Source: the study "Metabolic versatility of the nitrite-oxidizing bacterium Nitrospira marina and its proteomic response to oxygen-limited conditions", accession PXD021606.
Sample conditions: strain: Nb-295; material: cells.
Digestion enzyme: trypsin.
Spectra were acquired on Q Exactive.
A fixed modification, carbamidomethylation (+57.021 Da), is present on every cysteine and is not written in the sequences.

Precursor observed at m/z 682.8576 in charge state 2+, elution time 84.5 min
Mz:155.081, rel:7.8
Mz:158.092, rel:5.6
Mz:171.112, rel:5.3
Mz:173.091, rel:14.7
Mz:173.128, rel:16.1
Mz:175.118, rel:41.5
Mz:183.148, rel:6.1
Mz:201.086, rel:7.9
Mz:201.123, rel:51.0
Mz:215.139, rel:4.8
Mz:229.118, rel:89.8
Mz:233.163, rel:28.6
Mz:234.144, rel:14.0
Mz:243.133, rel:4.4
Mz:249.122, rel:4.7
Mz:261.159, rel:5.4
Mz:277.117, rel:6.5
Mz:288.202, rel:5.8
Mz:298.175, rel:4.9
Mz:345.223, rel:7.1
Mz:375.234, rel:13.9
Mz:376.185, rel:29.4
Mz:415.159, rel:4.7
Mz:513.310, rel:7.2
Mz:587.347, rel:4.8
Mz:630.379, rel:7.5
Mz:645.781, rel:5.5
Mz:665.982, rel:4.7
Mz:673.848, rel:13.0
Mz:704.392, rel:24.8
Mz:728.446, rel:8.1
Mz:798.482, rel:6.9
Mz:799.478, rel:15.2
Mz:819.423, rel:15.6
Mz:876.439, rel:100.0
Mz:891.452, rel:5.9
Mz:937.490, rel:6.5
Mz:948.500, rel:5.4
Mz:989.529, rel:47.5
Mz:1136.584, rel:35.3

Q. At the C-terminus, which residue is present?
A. That is arginine (R).

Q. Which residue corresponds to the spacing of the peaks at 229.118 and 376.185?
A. Measured gap 147.067 versus residue mass 147.068: a match to phenylalanine (F).

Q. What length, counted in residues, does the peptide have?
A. The peptide has 12 residues.

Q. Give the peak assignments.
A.
y1-17	158.092
int. LG	171.112
y1	175.118
a2	201.123
b2	229.118
int. FL-28	233.163
int. EF-28	249.122
int. FL	261.159
int. EF	277.117
y2	288.202
y3	375.234
b3	376.185
precursor-18(2+)	673.848
y6	704.392
y7	819.423
y8	876.439
y9	989.529
y10	1136.584

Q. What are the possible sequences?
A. VEFLGDTVESIR, 99%